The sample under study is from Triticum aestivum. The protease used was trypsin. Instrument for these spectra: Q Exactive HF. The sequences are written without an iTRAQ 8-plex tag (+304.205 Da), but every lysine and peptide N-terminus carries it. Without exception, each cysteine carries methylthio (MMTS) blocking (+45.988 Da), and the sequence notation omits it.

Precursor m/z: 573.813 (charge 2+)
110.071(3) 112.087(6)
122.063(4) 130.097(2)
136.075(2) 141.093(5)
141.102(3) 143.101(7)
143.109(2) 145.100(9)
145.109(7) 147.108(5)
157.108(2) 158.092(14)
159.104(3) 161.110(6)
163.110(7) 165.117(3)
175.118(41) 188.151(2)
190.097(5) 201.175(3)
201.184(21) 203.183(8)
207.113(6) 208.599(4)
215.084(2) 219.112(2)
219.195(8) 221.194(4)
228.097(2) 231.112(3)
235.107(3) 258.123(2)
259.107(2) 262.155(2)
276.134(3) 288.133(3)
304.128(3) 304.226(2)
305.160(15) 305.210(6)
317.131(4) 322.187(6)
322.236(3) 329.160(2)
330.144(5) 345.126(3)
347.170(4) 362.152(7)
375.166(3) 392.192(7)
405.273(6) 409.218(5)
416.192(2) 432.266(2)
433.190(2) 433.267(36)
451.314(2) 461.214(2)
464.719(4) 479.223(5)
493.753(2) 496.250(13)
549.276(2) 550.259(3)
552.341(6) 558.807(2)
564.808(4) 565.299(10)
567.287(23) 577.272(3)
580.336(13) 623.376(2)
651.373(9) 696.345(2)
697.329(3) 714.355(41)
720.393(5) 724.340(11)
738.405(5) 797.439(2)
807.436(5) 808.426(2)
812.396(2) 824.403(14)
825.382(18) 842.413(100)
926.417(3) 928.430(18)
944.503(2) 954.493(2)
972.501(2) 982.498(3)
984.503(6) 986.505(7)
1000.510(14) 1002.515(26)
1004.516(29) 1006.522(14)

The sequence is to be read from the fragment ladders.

The precursor at m/z 573.813 with charge 2+ has a neutral mass of 1145.611 Da.

Reading from the C-terminal end, the y series starts at water plus a proton (19.018):
y1 175.118: +156.100 = R
y2 322.187: +147.069 = F
y3 409.218: +87.031 = S
y4 496.250: +87.032 = S
y5 567.287: +71.037 = A
y6 714.355: +147.068 = F
Whole peptide (MH+) minus the last y ion: 432.26 = Q with the terminal +304.21

b fragments, read from the N-terminus, starting with one proton (1.007):
b1 433.267: +432.260 = Q with the terminal +304.21
b2 580.336: +147.069 = F
b3 651.373: +71.037 = A
b4 738.405: +87.032 = S
b6 972.501: +234.096 = a gap that may be A + Y, or F + S, or H + P (this step gives no order)
(MH+ - H2O) less the final b ion: 156.11 = R

The peptide comes out as QFASSFR, calculated mass 1145.614 Da.

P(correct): 0.99
Peak identities: imm(R-NH3) at 112.087 | y1-H2O at 157.108 | y1-NH3 at 158.092 | y1 at 175.118 | y2-NH3 at 305.160 | whole tag at 305.210 | y2 at 322.187 | y3-NH3 at 392.192 | a1 at 405.273 | y3 at 409.218 | b1 at 433.267 | y4-NH3 at 479.223 | y4 at 496.250 | y5-H2O at 549.276 | y5-NH3 at 550.259 | a2 at 552.341 | parent-H2O++ at 564.808 | parent-NH3++ at 565.299 | y5 at 567.287 | b2 at 580.336 | a3 at 623.376 | b3 at 651.373 | y6-H2O at 696.345 | y6-NH3 at 697.329 | y6 at 714.355 | b4-H2O at 720.393 | b4 at 738.405 | b6-H2O at 954.493 | b6 at 972.501